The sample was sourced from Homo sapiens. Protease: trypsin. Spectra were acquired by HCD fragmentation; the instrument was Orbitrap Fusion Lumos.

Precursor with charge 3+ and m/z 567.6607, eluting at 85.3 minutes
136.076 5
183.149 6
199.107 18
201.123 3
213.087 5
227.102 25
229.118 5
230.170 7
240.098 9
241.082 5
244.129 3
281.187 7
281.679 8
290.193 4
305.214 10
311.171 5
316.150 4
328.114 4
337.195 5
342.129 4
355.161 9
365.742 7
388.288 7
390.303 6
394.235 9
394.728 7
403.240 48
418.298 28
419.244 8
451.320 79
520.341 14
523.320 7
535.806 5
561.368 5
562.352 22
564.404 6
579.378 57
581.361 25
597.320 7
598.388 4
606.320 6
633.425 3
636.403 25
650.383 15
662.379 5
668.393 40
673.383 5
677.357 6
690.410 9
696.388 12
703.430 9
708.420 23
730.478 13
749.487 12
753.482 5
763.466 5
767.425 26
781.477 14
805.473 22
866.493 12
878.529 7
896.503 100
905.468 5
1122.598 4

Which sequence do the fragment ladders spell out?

Precursor neutral mass is 1699.960 Da (m/z 567.6607, charge state 3+).

y series, C-terminal residue first, counted from water plus a proton (19.018):
y1 451.320: +432.302 = K(+304.21)
y2 579.378: +128.058 = Q
y3 708.420: +129.042 = E
y4 805.473: +97.053 = P
What is left from the last y ion to MH+: 895.49 = a gap, not read here

b ladder, read from the N-terminal end, beginning with a proton (1.007):
b1 418.298: +417.291 = L/I with the terminal +304.21
b2 581.361: +163.063 = Y
b3 668.393: +87.032 = S
b4 781.477: +113.084 = L/I
b5 896.503: +115.026 = D
b7 1122.598: +226.095 = a gap (could be E + P, in either order)
Gap from the last b ion to MH+ - H2O: 560.36 = a gap (could be K(+304.21) + Q, in either order)

We match the spectrum to (+304.21)-LYSLDPEQK(+304.21), calculated mass 1699.964 Da. The ladders do not distinguish L from I.

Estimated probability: 99%
Peak annotations:
b5	896.503
y1	451.320
y2	579.378
y4^2	403.240
b3	668.393
b1	418.298
internal PE	227.102
b2	581.361
y3	708.420
y2-NH3	562.352
y4	805.473
internal PE-CO	199.107
b3-H2O	650.383
b4	781.477
whole tag	305.214
y3-H2O	690.410
internal PEQ	355.161
y4-H2O^2	394.235
y2-NH3^2	281.679
y4-NH3^2	394.728
a1	390.303
y2-H2O	561.368
imm Y	136.076
b4-H2O	763.466
internal LD	229.118
internal DP	213.087
a4	753.482
internal SLD	316.150
b7	1122.598
internal DPE	342.129
y2^2	290.193
internal SL	201.123